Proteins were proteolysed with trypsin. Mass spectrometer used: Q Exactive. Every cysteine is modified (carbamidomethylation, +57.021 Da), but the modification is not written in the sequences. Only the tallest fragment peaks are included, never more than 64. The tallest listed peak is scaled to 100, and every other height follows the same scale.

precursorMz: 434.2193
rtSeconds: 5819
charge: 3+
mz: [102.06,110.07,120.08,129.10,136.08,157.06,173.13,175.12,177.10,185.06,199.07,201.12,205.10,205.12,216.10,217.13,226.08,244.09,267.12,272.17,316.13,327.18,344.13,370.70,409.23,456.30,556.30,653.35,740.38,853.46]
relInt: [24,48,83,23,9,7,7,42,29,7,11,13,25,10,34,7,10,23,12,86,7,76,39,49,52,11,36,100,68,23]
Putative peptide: NEGFLSPFHPR, probability 99%
Formula: C60H85N17O16; Share of listed intensity explained: 86%; Bonds covered: 8 of 10; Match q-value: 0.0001; Measured neutral mass: 1299.636 Da; Stretches of unproven order: N1-E2, G3-F4
Peak identities: 102.06 [immonium E], 110.07 [immonium H], 120.08 [immonium F], 173.13 [internal-LS-CO], 175.12 [y1], 177.10 [internal-GF-CO], 201.12 [internal-LS], 205.10 [internal-GF], 205.12 [y3++], 216.10 [a2], 226.08 [b2-H2O], 244.09 [b2], 272.17 [y2], 327.18 [y5++], 370.70 [y6++], 409.23 [y3], 556.30 [y4], 653.35 [y5], 740.38 [y6], 853.46 [y7]